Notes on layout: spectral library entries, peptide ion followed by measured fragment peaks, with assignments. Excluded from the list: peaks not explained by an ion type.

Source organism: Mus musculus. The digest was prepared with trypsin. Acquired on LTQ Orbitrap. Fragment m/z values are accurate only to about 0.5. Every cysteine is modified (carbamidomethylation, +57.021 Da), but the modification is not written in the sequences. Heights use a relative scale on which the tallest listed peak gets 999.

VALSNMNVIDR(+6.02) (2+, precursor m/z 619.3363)
279.22 -- 69 "y2-NH3"
284.25 -- 73 "b3"
296.29 -- 215 "y2"
371.24 -- 90 "b4"
409.40 -- 376 "y3"
467.47 -- 46 "b5-H2O"
468.27 -- 110 "b5-NH3"
485.25 -- 94 "b5"
534.36 -- 993 "y9++"
569.88 -- 112 "y10++"
598.38 -- 104 "b6-H2O"
599.33 -- 192 "b6-NH3"
610.19 -- 999 "prec-H2O++"
622.43 -- 46 "y5"
713.39 -- 68 "b7-NH3"
753.56 -- 402 "y6"
867.51 -- 416 "y7"
925.56 -- 79 "b9-NH3"
936.54 -- 55 "y8-H2O"
942.55 -- 126 "b9"
954.56 -- 888 "y8"
1067.71 -- 329 "y9"
1138.67 -- 47 "y10"
Reliability: very strong, 99%

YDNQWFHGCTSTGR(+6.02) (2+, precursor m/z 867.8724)
426.05 -- 77 "y4"
527.28 -- 61 "y5"
687.19 -- 103 "y6"
690.07 -- 33 "b5-NH3"
707.28 -- 36 "b5"
727.23 -- 29 "y7-NH3"
729.01 -- 999 "y12++"
744.22 -- 652 "y7"
745.32 -- 171 "y7 isotope"
786.23 -- 28 "y13++"
854.18 -- 36 "b6"
859.07 -- 386 "prec-H2O++"
881.36 -- 119 "y8"
882.34 -- 67 "y8 isotope"
973.21 -- 23 "b7-H2O"
974.32 -- 56 "b7-NH3"
991.16 -- 217 "b7"
992.30 -- 94 "b7 isotope"
1028.30 -- 429 "y9"
1029.26 -- 187 "y9 isotope"
1214.38 -- 179 "y10"
1215.34 -- 97 "y10 isotope"
1309.50 -- 24 "b10"
Reliability: very strong, 99%